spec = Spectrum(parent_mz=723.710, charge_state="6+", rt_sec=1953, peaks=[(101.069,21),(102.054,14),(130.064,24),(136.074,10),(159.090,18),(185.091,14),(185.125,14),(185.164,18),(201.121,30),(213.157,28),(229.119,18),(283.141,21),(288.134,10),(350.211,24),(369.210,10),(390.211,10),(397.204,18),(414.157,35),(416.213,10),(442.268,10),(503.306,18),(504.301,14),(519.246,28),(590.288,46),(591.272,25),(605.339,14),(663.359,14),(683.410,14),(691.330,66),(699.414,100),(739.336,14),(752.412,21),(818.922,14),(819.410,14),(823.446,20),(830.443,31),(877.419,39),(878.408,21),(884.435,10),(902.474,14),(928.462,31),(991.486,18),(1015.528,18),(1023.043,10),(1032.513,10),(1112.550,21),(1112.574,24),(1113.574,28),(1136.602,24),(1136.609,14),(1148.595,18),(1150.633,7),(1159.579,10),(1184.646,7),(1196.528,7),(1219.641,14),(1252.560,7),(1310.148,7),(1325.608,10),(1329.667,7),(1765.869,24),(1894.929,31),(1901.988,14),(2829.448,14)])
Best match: IVLDKNPENYHAEIEQLAFSPAHLVPGLEPSNDPVLQSR - toss-up
Peak identities: 390.211 (y3 +QSR), 699.414 (y6 +PVL), 350.211 (y6++), 1015.528 (y9 +SND), 1112.574 (y10 +P), 213.157 (b2 +IV), 683.410 (b6), 818.922 (b14++), 1765.869 (b15 +E), 2829.448 (b25), 185.164 (a2), 102.054 (imm. E), 136.074 (imm. Y), 1113.574 (y10 isotope)

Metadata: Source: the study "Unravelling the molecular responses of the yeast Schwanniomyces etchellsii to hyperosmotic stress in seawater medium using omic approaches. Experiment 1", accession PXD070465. Experimental condition: organism: Schwanniomyces etchellsii; strain: CECT 11406; material: yeast cells. Cleaved with trypsin. Measurements were performed with TripleTOF 6600+ as the instrument.